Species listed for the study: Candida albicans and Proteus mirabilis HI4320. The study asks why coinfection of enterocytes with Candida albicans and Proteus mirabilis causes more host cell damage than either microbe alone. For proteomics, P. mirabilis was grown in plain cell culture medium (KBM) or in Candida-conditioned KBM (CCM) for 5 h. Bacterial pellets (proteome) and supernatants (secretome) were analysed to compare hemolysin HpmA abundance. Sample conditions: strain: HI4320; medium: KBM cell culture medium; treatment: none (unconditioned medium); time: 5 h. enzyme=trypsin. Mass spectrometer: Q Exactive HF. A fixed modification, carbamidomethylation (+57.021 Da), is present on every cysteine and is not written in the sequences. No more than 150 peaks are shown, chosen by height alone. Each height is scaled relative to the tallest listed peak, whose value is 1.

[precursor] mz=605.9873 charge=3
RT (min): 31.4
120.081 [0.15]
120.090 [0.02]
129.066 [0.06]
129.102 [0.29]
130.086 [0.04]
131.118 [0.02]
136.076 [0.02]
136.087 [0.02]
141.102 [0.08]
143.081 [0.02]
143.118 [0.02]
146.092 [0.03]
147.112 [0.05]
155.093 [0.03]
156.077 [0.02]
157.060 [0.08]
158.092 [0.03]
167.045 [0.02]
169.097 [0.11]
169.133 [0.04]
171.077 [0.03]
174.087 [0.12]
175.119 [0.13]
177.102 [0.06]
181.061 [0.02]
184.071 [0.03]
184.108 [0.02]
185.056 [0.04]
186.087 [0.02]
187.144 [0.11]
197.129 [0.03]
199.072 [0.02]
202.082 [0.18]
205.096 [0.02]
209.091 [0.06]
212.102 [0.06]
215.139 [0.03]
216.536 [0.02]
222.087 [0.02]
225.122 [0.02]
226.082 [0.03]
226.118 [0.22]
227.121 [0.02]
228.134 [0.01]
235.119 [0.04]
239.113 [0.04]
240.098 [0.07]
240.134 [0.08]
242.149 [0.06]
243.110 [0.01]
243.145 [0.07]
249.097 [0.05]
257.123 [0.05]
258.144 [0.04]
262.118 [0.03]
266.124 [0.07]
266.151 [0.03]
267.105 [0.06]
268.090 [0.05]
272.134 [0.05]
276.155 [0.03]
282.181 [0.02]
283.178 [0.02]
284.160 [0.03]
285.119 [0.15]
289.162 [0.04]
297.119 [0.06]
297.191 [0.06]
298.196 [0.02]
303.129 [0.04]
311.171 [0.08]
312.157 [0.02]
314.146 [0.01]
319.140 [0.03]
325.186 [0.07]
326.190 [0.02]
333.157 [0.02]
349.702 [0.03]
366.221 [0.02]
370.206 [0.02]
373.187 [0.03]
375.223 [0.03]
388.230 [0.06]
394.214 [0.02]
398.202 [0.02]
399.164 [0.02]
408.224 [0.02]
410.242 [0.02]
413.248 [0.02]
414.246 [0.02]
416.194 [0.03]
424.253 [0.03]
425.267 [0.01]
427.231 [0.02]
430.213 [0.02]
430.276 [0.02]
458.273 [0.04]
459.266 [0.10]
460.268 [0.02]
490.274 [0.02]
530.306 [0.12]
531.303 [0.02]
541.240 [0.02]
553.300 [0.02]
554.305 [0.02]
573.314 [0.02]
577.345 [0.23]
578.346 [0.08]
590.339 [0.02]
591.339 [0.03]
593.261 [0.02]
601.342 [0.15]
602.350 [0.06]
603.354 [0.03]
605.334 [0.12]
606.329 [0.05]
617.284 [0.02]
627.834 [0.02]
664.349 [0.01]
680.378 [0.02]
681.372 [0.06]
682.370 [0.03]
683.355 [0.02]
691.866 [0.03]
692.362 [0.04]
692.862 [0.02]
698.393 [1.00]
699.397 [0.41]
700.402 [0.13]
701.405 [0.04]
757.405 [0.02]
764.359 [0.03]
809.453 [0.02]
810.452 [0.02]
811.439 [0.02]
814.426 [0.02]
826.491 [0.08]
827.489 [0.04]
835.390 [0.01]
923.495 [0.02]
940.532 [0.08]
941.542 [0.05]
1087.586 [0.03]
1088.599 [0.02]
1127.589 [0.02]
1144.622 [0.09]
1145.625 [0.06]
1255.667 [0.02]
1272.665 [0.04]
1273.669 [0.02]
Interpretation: NSTLQQGFNKPAAAVNR (99%)
Chemical formula: C77H126N26O25
Precursor mass error: +0.7 ppm
Matched intensity: 58%
Bond coverage: 12 of 16
Neutral mass: 1814.940 Da
Stretches of unproven order: N1-S2, L4-Q6, G7-F8
Fragment ions:
| m/z | ion |
|---|---|
| 120.081 | F immonium |
| 141.102 | internal PA-CO |
| 143.081 | internal AA |
| 158.092 | y1-NH3 |
| 169.097 | internal PA |
| 174.087 | a2 |
| 175.119 | y1 |
| 177.102 | internal GF-CO |
| 184.071 | b2-H2O |
| 185.056 | b2-NH3 |
| 186.087 | internal QG |
| 187.144 | internal TL-CO |
| 197.129 | internal TL-H2O |
| 202.082 | b2 |
| 205.096 | internal GF |
| 215.139 | internal TL |
| 240.134 | internal PAA |
| 242.149 | internal LQ |
| 243.145 | internal NK |
| 257.123 | internal QQ |
| 262.118 | internal FN |
| 272.134 | y2-NH3 |
| 285.119 | b3-H2O |
| 289.162 | y2 |
| 297.191 | internal KPA |
| 298.196 | internal KPA iso1 |
| 303.129 | b3 |
| 311.171 | internal PAAA |
| 314.146 | internal QQG |
| 319.140 | internal GFN |
| 333.157 | internal QGF |
| 349.702 | y7++ |
| 370.206 | internal LQQ |
| 388.230 | y3 |
| 398.202 | b4-H2O |
| 410.242 | internal PAAAV |
| 427.231 | internal LQQG |
| 459.266 | y4 |
| 460.268 | y4 iso1 |
| 530.306 | y5 |
| 601.342 | y6 |
| 602.350 | y6 iso1 |
| 603.354 | y6 iso2 |
| 681.372 | y7-NH3 |
| 682.370 | y7-NH3 iso1 |
| 692.362 | y13-NH3++ |
| 692.862 | y13-NH3++ iso1 |
| 698.393 | y7 |
| 699.397 | y7 iso1 |
| 700.402 | y7 iso2 |
| 701.405 | y7 iso3 |
| 826.491 | y8 |
| 827.489 | y8 iso1 |
| 940.532 | y9 |
| 941.542 | y9 iso1 |
| 1127.589 | y11-NH3 |
| 1144.622 | y11 |
| 1145.625 | y11 iso1 |